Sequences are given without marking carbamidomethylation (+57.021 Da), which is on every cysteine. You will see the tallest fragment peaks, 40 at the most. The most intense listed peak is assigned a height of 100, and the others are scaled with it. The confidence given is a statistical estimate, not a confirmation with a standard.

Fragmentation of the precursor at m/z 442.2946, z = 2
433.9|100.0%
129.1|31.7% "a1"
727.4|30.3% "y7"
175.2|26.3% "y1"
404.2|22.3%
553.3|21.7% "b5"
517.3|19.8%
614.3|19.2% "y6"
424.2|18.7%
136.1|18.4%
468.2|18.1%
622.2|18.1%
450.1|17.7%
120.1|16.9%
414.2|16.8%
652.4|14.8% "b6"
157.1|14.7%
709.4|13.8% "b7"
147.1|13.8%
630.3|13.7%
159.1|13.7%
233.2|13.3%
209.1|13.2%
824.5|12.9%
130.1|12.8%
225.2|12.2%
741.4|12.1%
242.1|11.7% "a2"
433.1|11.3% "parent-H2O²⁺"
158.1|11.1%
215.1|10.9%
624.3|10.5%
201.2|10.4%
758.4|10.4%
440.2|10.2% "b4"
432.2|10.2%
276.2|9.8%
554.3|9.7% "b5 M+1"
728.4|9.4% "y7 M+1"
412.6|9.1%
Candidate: RLAVLVGR
Chance of being right: 99%
Mods: none | Explained intensity: 30% | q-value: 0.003 | Species: Mus musculus | Neutral mass: 882.575 Da | Order not fixed by the main ion series: A3-V4

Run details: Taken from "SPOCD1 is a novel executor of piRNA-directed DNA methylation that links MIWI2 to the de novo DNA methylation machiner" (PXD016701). In terms of species, the sample is from Mus musculus. Protein digestion was performed with trypsin. The mass spectrometer used was Orbitrap Fusion Lumos, with HCD as the fragmentation method. The fragment scans are low resolution (about ±0.5 m/z).